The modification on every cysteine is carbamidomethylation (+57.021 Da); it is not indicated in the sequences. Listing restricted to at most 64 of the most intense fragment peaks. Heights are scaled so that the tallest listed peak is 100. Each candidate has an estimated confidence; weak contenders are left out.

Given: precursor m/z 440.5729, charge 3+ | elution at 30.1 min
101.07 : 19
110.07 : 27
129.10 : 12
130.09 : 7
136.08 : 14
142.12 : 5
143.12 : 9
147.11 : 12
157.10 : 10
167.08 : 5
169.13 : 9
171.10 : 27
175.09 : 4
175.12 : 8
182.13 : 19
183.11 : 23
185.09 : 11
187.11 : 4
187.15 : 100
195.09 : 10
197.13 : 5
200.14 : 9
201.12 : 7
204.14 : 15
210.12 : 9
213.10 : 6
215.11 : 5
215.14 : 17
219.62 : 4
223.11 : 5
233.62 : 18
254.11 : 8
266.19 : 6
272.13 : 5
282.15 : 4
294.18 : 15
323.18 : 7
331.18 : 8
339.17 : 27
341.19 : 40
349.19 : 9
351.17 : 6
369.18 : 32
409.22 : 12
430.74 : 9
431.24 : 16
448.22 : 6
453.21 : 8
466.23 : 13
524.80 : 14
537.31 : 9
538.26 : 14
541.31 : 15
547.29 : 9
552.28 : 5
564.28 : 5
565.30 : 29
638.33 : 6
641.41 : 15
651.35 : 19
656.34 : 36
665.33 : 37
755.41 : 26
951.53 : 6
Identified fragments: 147.11 = y1; 204.14 = y2; 341.19 = y3; 541.31 = y5; 656.34 = y6; 755.41 = y7; 951.53 = y9; 524.80 = y10++; 185.09 = b2; 272.13 = b3; 369.18 = b4; 466.23 = b5; 565.30 = b6; 129.10 = y1-H2O; 130.09 = y1-NH3; 187.11 = y2-NH3; 323.18 = y3-H2O; 638.33 = y6-H2O; 167.08 = b2-H2O; 254.11 = b3-H2O; 351.17 = b4-H2O; 448.22 = b5-H2O; 547.29 = b6-H2O; 157.10 = a2; 537.31 = a6; 282.15 = internal SPP; 294.18 = internal PPV; 453.21 = internal DTVH; 110.07 = imm(H)
Rank 1: PSSPPVVDTVHGK
ID confidence: confident
Modifications: none
Cleavages seen: 10 of 12
Protein's organism: Homo sapiens
Precursor neutral mass: 1318.697 Da

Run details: The analysed material came from Homo sapiens. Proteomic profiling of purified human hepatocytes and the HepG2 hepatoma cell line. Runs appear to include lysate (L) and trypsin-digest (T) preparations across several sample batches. Sample conditions: method: Q Exactive, LC-MS/MS. Peptides were fragmented with HCD.